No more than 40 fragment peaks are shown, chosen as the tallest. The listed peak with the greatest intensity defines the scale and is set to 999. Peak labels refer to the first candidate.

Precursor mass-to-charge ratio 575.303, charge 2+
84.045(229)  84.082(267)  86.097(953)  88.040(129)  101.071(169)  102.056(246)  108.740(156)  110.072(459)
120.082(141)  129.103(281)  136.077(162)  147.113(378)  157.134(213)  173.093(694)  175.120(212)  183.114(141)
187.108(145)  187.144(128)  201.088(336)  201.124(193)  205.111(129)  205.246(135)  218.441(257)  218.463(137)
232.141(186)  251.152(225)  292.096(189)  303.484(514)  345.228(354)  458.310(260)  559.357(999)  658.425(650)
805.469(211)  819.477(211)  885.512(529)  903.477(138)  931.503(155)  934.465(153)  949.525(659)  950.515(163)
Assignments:
175.120 y1+ +R
232.141 y2+ +G
345.228 y3+ +L
458.310 y4+ +L
559.357 y5+ +T
658.425 y6+ +V
805.469 y7+ +M[Oxidation]
949.525 y9+ +GS
201.088 b2+ +AE
931.503 y9-H2O+
173.093 a2+
183.114 internal-VT-H2O
201.124 internal-VT
292.096 internal-GSM[Oxidation]
84.045 imm. E-H2O
86.097 imm. L/I
102.056 imm. E
Potential peptides:
#1 AEGSM[Oxidation]VTLLGR (near certain, 99%)
Cleavages seen: 8 of 10
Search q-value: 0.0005
Neutral mass: 1148.591 Da

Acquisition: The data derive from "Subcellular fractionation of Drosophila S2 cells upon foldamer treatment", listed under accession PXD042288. Taxonomy: Drosophila melanogaster. Recorded for this sample: material: cultured cells; medium: Schneider's Drosophila medium; time: 48 h. The protein sample was treated with trypsin for digestion. Instrument: Q Exactive HF, HCD.